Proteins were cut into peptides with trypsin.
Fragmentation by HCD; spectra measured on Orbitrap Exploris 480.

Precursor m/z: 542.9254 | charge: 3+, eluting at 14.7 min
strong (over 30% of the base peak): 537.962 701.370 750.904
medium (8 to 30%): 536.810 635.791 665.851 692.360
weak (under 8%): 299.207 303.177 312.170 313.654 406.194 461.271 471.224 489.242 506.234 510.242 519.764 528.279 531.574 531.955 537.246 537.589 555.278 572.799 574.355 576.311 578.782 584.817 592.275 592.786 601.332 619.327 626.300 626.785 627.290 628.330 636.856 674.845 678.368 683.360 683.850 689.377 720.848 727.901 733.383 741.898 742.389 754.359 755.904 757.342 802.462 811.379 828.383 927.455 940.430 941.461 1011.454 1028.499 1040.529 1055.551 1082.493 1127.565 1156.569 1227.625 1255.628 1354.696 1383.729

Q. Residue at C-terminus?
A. Arginine, R.

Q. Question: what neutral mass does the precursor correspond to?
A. It comes to 1625.754 Da, via (m/z − 1.00728) × 3.

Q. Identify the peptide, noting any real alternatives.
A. WGISTAAEGQHGEQR (99%)

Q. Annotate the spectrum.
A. 303.18 [y2] | 313.65 [y5^2] | 406.19 [y7^2] | 489.24 [y4] | 506.23 [y9^2] | 537.25 [p-NH3^3] | 592.28 [y11^2] | 626.30 [y5] | 626.79 [y12-H2O^2] | 627.29 [y12-H2O^2 M+1] | 635.79 [y12^2] | 720.85 [y14^2] | 754.36 [y6] | 811.38 [y7] | 940.43 [y8] | 1011.45 [y9] | 1082.49 [y10]
Likely interfering peptide: KVAEENRLDISQVK [z=3] - 299.21 [b3] | 461.27 [y4] | 574.36 [y5] | 802.46 [y7] | 1055.55 [b9] | 1383.73 [b12]